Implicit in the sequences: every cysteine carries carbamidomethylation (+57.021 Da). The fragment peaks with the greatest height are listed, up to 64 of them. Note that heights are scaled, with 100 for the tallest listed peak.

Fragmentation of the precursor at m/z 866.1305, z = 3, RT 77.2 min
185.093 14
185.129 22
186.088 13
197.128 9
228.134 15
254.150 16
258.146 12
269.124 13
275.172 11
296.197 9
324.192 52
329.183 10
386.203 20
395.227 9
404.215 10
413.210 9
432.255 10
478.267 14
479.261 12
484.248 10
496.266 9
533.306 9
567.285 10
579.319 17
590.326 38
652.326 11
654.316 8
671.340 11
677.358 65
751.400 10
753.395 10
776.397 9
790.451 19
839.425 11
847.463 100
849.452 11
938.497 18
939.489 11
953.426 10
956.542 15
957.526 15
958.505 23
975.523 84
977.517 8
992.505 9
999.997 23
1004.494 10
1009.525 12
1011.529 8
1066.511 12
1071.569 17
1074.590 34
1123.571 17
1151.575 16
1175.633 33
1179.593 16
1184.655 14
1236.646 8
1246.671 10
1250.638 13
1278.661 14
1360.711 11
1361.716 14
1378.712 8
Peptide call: LALGDNSPAVAGGLNATVQGISGTGSLR
Probability correct: 99%
Mods: none; Chemical formula: C109H186N34O39; Calculated monoisotopic mass: 2595.3616 Da; Precursor mass error: +3.1 ppm; Intensity explained: 63%; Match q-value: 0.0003; From protein: Aspartate aminotransferase (DPMN_173417, A0A9D4E5F0); Precursor neutral mass: 2595.370 Da; Order taken from the database: L1-A2, L3-S7, P8-A9, G25-R28
Fragment assignments:
mz,ion
432.255,y4+
533.306,y5+ +T
590.326,y6+ +G
677.358,y7+ +S
790.451,y8+ +I
847.463,y9+ +G
975.523,y10+ +Q
1074.590,y11+ +V
1175.633,y12+ +T
1246.671,y13+ +A
1360.711,y14+ +N
185.129,b2+ +LA
671.340,b7+
839.425,b9+ +PA
938.497,b10+ +V
1009.525,b11+ +A
1123.571,b13+ +GG
1236.646,b14+ +L
258.146,y5-H2O++
957.526,y10-H2O+
958.505,y10-NH3+
479.261,y10-H2O++
579.319,y12-H2O++
567.285,b6-NH3+
654.316,b7-NH3+
992.505,b11-NH3+
185.093,internal SP
186.088,internal NA
228.134,internal LN
329.183,internal TVQ
386.203,internal NATV
1361.716,y14+ M+1

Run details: The origin of the sample is Dreissena polymorpha. Proteolysis: trypsin. Source instrument: Q Exactive HF.